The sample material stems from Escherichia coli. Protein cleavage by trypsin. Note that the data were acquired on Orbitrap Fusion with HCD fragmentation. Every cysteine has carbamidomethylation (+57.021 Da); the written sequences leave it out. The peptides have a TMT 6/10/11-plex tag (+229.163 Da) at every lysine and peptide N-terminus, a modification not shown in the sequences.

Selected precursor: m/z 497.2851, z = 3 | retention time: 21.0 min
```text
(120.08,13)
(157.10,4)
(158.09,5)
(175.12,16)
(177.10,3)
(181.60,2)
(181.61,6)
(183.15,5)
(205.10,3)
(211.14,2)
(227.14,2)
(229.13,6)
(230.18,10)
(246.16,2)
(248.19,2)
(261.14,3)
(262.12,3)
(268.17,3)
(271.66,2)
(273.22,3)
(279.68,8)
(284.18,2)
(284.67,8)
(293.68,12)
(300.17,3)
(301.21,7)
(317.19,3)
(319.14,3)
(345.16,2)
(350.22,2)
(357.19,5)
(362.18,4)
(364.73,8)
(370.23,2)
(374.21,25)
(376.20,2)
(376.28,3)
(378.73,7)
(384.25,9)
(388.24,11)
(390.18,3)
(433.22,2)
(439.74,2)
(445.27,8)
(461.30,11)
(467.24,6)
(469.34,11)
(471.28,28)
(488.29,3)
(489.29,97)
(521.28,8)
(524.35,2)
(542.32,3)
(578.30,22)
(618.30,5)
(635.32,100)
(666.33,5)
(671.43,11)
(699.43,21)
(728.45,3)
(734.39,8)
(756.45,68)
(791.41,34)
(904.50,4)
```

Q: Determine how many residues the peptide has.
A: Length: 14 residues.

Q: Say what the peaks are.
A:
175.12,y1 +R
246.16,y2 +A
317.19,y3 +A
374.21,y4 +G
521.28,y5 +F
261.14,y5++
578.30,y6 +G
635.32,y7 +G
734.39,y8 +V
791.41,y9 +G
904.50,y10 +L
699.43,b5
756.45,b6 +G
158.09,y1-NH3
229.13,y2-NH3
300.17,y3-NH3
357.19,y4-NH3
618.30,y7-NH3
728.45,a6
157.10,GV internal
177.10,GF-CO internal
183.15,PL-CO internal
205.10,GF internal
211.14,PL internal
262.12,GGF internal
268.17,PLG internal
319.14,GGFG internal
120.08,imm(F)

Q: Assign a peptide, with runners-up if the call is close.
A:
1. ASTPLGVGGFGAAR (99%)

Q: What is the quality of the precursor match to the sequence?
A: The deviation from the calculated m/z of 497.2823 is +5.6 ppm.

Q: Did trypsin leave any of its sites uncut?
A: No, none.

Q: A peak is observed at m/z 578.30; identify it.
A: For m/z 578.30, the assignment is y6: the last 6 residues (GFGAAR), charge 1+.